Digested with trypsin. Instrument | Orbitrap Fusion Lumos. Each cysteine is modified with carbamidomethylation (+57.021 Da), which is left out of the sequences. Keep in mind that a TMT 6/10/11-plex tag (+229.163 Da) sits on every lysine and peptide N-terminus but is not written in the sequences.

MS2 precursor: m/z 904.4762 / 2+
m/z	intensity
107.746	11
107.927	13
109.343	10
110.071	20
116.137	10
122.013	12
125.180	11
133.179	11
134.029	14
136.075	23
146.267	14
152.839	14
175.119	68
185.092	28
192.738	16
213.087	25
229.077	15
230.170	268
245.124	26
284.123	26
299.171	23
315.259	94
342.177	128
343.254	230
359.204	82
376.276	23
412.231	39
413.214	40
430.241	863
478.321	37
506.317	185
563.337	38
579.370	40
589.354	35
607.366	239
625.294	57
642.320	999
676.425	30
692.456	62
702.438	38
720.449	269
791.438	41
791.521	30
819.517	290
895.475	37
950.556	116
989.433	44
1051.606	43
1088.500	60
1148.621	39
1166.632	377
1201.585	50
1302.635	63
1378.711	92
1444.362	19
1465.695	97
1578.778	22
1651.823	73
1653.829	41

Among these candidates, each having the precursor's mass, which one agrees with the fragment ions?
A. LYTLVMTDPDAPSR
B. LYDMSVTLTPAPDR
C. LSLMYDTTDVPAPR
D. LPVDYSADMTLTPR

Pick A, LYTLVMTDPDAPSR. b and y ions matched to peaks: 18 for A, 5 for B, 3 for C and 3 for D.

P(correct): 99%
Interpreted peaks: 175.119: y1, 359.204: y3, 430.241: y4, 642.320: y6, 989.433: y9, 1088.500: y10, 1201.585: y11, 1302.635: y12, 1465.695: y13, 343.254: b1, 506.317: b2, 607.366: b3, 720.449: b4, 819.517: b5, 950.556: b6, 1051.606: b7, 1166.632: b8, 1378.711: b10, 245.124: y2-NH3, 342.177: y3-NH3, 412.231: y4-H2O, 413.214: y4-NH3, 625.294: y6-NH3, 589.354: b3-H2O, 702.438: b4-H2O, 1148.621: b8-H2O, 315.259: a1, 478.321: a2, 579.370: a3, 692.456: a4, 791.521: a5, 895.475: prec-H2O^2+, 185.092: internal-PS, 213.087: internal-DP, 284.123: internal-PDA, 136.075: imm(Y), 230.170: intact tag